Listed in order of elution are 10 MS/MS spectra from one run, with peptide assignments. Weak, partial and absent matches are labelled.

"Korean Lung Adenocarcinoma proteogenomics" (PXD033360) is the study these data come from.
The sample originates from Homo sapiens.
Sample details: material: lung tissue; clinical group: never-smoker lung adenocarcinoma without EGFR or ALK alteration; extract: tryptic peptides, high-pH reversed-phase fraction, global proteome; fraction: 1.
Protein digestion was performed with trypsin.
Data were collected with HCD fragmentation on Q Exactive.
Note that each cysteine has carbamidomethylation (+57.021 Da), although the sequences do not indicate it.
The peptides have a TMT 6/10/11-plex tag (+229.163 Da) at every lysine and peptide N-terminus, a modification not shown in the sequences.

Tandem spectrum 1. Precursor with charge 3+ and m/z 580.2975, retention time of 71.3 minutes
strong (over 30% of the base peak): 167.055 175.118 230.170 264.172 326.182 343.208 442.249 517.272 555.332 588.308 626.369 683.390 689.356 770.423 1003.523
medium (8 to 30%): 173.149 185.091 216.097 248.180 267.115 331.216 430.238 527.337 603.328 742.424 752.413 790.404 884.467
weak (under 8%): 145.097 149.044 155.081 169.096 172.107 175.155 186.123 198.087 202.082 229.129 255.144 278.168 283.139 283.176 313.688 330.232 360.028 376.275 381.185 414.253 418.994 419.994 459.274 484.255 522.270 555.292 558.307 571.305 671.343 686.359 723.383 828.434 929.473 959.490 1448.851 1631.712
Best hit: M(+15.99)ELAGSNTTASSPAR at M+1
ID confidence: highly likely
Mods: oxidation on M1; Elemental formula: C67[13C]4H121N20[15N]O27S; Intensity explained: 64%
Peak labels:
mz,ion
172.107,y3²⁺
175.118,y1
198.087,internal AGS-H2O
216.097,internal AGS
229.129,y2-NH3
230.170,cleaved tag
326.182,y3-NH3
343.208,y3
430.238,y4
442.249,b2-CH4SO
517.272,y5
555.332,b3-CH4SO
588.308,y6
626.369,b4-CH4SO
671.343,y7-H2O
683.390,b5-CH4SO
689.356,y7
770.423,b6-CH4SO
790.404,y8
884.467,b7-CH4SO

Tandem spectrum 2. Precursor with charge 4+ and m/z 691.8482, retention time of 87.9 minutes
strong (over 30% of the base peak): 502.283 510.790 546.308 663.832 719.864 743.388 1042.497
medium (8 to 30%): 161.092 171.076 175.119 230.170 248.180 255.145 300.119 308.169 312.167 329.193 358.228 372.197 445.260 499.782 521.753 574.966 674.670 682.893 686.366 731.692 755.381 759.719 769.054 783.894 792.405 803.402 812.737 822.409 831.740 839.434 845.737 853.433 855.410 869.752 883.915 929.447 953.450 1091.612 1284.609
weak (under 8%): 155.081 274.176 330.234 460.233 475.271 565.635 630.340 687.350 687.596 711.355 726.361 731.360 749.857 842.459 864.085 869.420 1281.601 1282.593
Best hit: GASGP(+15.99)AGVRGPNGDAGRP(+15.99)GEP(+15.99)GLMGPR
ID confidence: more likely than not
Peak labels:
mz,ion
155.081,internal GP
171.076,internal GP(+15.99)
175.119,y1
230.170,cleaved tag
255.145,y2-NH3
300.119,internal P(+15.99)GE
312.167,y3-NH3
329.193,y3
330.234,a2
358.228,b2
372.197,y7²⁺
445.260,b3
460.233,y4
499.782,b9²⁺
502.283,b4
521.753,y10²⁺
574.966,b17³⁺
630.340,y6
663.832,y13²⁺
674.670,b20³⁺
686.366,b6
687.350,prec-H2O⁴⁺
687.596,prec-NH3⁴⁺
711.355,b14-NH3²⁺
719.864,b14²⁺
726.361,y7-NH3
731.360,b22³⁺
731.692,b22³⁺+i
743.388,b7
749.857,y15²⁺
755.381,b15²⁺
769.054,b23³⁺
783.894,b16²⁺
812.737,b24³⁺
831.740,b25³⁺
842.459,b8
853.433,b17-NH3²⁺
855.410,y17²⁺
864.085,b26³⁺
883.915,y18²⁺
929.447,y9
953.450,y19-NH3²⁺
1042.497,y10

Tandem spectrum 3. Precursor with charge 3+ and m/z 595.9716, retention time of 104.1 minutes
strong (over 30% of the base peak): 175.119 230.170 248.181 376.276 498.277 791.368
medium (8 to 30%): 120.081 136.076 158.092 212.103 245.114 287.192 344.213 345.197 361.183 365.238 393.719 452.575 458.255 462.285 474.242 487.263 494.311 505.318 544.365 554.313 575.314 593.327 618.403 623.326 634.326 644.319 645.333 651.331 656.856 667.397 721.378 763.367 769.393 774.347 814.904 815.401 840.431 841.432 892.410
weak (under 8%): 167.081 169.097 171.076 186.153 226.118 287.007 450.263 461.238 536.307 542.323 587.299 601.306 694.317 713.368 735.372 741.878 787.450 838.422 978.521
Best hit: GPP(+15.99)GLRGDPGFEGER
ID confidence: more likely than not
Peak labels:
mz,ion
120.081,imm(F)
158.092,y1-NH3
175.119,y1
230.170,cleaved tag
287.192,b1
361.183,y3
498.277,b8²⁺
536.307,b4-H2O
554.313,b4
575.314,b10²⁺
667.397,b5
694.317,y6
713.368,b12²⁺
741.878,b13²⁺
774.347,y7-NH3
791.368,y7
978.521,b8-NH3

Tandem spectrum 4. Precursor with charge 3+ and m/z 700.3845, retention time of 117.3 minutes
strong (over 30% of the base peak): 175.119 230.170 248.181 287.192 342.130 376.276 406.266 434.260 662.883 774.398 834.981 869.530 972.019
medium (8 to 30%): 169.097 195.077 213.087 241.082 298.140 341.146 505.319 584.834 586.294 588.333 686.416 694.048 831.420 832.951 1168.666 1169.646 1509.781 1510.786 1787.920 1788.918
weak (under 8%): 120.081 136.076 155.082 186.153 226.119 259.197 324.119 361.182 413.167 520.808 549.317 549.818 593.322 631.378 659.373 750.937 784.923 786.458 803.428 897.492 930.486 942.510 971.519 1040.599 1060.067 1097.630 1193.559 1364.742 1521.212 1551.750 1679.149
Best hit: GFPGADGVAGPKGPAGER at M+1
ID confidence: almost certain
Mods: only the fixed ones; Elemental formula: C87[13C]8H150N24[15N]2O27; Intensity explained: 47%
Peak labels:
mz,ion
120.081,imm(F)
175.119,y1
226.119,internal PGA
230.170,cleaved tag
259.197,a1
287.192,b1
341.146,internal PGAD
361.182,y3
406.266,a2
434.260,b2
520.808,y8²⁺
549.317,y9²⁺
549.818,y9²⁺+i
584.834,y10²⁺
586.294,y6
588.333,b4
631.378,a5
659.373,b5
662.883,y12²⁺
694.048,prec-H2O³⁺
774.398,b6
803.428,a7
831.420,b7
832.951,y16²⁺
930.486,b8
1040.599,y8
1097.630,y9
1168.666,y10

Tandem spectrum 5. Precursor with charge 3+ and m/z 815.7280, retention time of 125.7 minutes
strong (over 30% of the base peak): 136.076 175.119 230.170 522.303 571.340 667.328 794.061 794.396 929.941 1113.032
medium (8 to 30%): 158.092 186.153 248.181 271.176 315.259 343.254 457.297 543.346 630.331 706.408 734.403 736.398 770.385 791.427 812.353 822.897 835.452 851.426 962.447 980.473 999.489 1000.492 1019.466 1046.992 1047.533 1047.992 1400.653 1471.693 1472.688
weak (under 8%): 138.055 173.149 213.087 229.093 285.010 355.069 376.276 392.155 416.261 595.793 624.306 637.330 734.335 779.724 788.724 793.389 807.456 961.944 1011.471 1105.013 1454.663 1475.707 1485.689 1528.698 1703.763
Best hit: INNYTPDM(+15.99)NREDVDYAIR at M+1
ID confidence: almost certain
Mods: oxidation on M8; Elemental formula: C101[13C]4H163N28[15N]O36S; Intensity explained: 66%
Peak labels:
mz,ion
136.076,imm(Y)
158.092,y1-NH3
175.119,y1
213.087,internal PD
229.093,internal NN
230.170,cleaved tag
271.176,y2-NH3
315.259,a1
343.254,b1
392.155,internal NNY
457.297,b2
522.303,y4
543.346,a3
571.340,b3
637.330,y5
706.408,a4
734.403,b4
736.398,y6
794.061,prec-CH4SO³⁺
794.396,prec-CH4SO³⁺+i
807.456,a5
835.452,b5
851.426,y7
961.944,b14²⁺
962.447,b14²⁺+i
980.473,y8
1047.533,b7

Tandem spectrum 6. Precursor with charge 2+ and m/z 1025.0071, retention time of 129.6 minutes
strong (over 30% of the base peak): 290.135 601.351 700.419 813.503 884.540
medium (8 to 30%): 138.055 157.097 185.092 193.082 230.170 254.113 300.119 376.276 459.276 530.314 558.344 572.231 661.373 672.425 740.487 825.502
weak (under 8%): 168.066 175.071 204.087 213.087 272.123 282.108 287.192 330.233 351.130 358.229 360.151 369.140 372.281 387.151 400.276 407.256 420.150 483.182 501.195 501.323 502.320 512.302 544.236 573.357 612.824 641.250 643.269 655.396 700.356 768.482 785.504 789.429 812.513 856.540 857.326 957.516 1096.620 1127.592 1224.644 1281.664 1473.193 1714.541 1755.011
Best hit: GATAAVLAPDSSNASSEPSS at M+1
ID confidence: almost certain
Mods: only the fixed ones; Elemental formula: C81[13C]4H139N22[15N]O35; Intensity explained: 78%
Peak labels:
mz,ion
157.097,internal PS-CO
175.071,y2-H2O
185.092,internal PS
193.082,y2
213.087,internal PD
230.170,cleaved tag
272.123,y3-H2O
282.108,internal PDS-H2O
287.192,b1
290.135,y3
300.119,internal PDS
330.233,a2
358.229,b2
360.151,internal SSNA
387.151,internal PDSS
459.276,b3
501.195,internal PDSSN
502.320,a4
512.302,b4-H2O
530.314,b4
572.231,internal PDSSNA
573.357,a5
601.351,b5
672.425,a6
700.419,b6
785.504,a7
813.503,b7
856.540,a8
884.540,b8
1096.620,b10

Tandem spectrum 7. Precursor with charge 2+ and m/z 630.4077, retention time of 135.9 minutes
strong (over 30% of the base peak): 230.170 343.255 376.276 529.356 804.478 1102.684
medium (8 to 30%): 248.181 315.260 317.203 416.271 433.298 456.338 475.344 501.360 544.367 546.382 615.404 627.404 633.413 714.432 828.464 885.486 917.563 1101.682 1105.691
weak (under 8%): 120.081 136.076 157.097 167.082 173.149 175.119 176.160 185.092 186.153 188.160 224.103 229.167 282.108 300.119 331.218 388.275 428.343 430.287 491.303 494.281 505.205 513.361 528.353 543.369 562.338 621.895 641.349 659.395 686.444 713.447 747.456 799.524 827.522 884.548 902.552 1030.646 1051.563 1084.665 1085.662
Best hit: LIGNSLGK
ID confidence: almost certain
Mods: only the fixed ones; Elemental formula: C51[13C]8H104N12[15N]2O15; Intensity explained: 62%
Peak labels:
mz,ion
230.170,cleaved tag
315.260,a1
343.255,b1
376.276,y1
416.271,y2-NH3
428.343,a2
433.298,y2
456.338,b2
513.361,b3
529.356,y3-NH3
546.382,y3
615.404,y4-H2O
621.895,prec-NH3²⁺
627.404,b4
633.413,y4
686.444,a5
714.432,b5
747.456,y5
799.524,a6
804.478,y6
827.522,b6
884.548,b7
917.563,y7

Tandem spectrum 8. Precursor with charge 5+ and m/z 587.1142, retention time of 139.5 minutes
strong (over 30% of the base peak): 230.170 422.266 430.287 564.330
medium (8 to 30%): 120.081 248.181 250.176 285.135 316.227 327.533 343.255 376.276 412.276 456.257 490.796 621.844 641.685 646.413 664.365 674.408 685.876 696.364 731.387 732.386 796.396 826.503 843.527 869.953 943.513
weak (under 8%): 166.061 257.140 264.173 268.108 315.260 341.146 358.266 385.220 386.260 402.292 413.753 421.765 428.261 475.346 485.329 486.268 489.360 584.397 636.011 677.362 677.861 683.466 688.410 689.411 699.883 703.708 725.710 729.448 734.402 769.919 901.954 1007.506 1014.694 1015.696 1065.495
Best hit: LSPFM(+15.99)ADIRDAPQDFHPDRVK at M+2
ID confidence: almost certain
Mods: oxidation on M5; Elemental formula: C125[13C]8H207N33[15N]2O37S; Intensity explained: 77%
Peak labels:
mz,ion
120.081,imm(F)
230.170,cleaved tag
257.140,internal FH-CO
285.135,internal FH
315.260,a1
316.227,y3²⁺
327.533,y6³⁺
341.146,internal PQD
343.255,b1
358.266,y1-H2O
376.276,y1
385.220,internal DIR
402.292,a2
412.276,b2-H2O
413.753,y5-NH3²⁺
422.266,y5²⁺
430.287,b2
456.257,internal ADIR
475.346,y2
490.796,y6²⁺
564.330,y7²⁺
621.844,y8²⁺
641.685,y14³⁺
646.413,a4
674.408,b4
677.362,y9-NH3²⁺
677.861,y9-NH3²⁺+i
685.876,y9²⁺
696.364,b10²⁺
703.708,y16³⁺
729.448,y4-NH3
734.402,y10²⁺
769.919,y11²⁺
826.503,y5-NH3
843.527,y5
901.954,b14²⁺
943.513,b7-CH4SO
1007.506,b7

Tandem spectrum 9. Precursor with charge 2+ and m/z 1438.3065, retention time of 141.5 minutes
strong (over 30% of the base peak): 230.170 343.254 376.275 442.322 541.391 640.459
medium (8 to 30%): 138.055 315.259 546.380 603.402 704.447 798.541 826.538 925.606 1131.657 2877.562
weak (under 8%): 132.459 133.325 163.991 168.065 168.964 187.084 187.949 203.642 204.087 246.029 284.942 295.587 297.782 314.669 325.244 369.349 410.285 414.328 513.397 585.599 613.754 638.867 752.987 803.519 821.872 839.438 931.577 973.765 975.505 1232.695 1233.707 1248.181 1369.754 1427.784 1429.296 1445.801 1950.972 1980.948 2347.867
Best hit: IVVVWVGTNNHGHTAEQVTGGIK at M+1
ID confidence: highly likely
Mods: only the fixed ones; Elemental formula: C123[13C]8H210N34[15N]2O36; Intensity explained: 78%
Peak labels:
mz,ion
230.170,cleaved tag
315.259,a1
343.254,b1
376.275,y1
414.328,a2
442.322,b2
513.397,a3
541.391,b3
546.380,y3
603.402,y4
640.459,b4
704.447,y5
798.541,a5
803.519,y6
826.538,b5
839.438,y14²⁺
925.606,b6
931.577,y7
975.505,y17²⁺
1131.657,y9
1232.695,y10
1233.707,y10+i
1369.754,y11
1429.296,prec-NH3²⁺

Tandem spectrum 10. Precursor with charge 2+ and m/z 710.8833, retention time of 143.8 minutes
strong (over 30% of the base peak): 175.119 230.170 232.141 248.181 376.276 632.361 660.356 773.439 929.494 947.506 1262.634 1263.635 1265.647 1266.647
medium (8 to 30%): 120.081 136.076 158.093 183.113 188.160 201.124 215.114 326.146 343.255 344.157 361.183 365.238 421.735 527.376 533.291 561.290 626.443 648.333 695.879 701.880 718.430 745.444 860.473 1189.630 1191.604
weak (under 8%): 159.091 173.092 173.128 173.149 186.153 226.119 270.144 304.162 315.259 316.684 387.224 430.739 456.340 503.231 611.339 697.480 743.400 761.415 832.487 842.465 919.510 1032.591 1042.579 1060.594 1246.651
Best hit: Q(-17.03)GYVLSSIEGR
ID confidence: about even
Peak labels:
mz,ion
136.076,imm(Y)
158.093,y1-NH3
173.128,internal LS-CO
175.119,y1
183.113,internal LS-H2O
201.124,internal LS
215.114,y2-NH3
230.170,cleaved tag
232.141,y2
344.157,y3-NH3
361.183,y3
387.224,internal VLSS
533.291,a3
561.290,b3
632.361,a4
648.333,y6
660.356,b4
701.880,prec-H2O²⁺
743.400,y7-H2O
745.444,a5
761.415,y7
773.439,b5
842.465,b6-H2O
860.473,b6
919.510,a7
929.494,b7-H2O
947.506,b7
1032.591,a8
1042.579,b8-H2O
1060.594,b8
1189.630,b9
1246.651,b10